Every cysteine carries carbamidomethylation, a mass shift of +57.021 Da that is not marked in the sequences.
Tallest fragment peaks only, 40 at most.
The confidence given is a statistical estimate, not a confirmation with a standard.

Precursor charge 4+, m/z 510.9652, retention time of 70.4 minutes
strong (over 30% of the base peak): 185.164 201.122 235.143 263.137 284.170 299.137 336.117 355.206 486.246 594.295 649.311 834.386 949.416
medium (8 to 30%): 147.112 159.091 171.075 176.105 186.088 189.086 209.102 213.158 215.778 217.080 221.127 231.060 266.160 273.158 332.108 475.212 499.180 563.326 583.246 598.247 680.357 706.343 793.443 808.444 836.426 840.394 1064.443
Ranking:
- VYYGDMFTDDGQYMAHK (99%)
Modified residues: none
Monoisotopic mass: 2039.8393 Da
Mass error: -3.7 ppm
Explained intensity: 63%
Bond coverage: 11 of 16
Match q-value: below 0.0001
Interpreted peaks:
a2 235.143
int YGD 336.117
y5 649.311
y2 284.170
y7 834.386
y8 949.416
y4 486.246
y3 355.206
b2 263.137
y2-H2O 266.160
int AH 209.102
int TD 217.080
y8++ 475.212
int YYGD 499.180
y9 1064.443
b5 598.247
y1 147.112
int DD 231.060
int TD-CO 189.086
int TDD 332.108
int GQ 186.088
y10++ 583.246

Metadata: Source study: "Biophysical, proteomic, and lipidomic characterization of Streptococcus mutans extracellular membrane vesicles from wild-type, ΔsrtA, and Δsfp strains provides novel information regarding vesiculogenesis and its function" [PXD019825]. Sample organism: Streptococcus mutans serotype C. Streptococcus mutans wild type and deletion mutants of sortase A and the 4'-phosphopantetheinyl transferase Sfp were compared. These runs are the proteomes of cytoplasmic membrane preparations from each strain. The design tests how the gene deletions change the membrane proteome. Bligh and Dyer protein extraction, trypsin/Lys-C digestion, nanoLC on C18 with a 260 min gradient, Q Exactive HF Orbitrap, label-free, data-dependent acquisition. Proteolysis was carried out with trypsin. For these measurements the instrument was Q Exactive HF.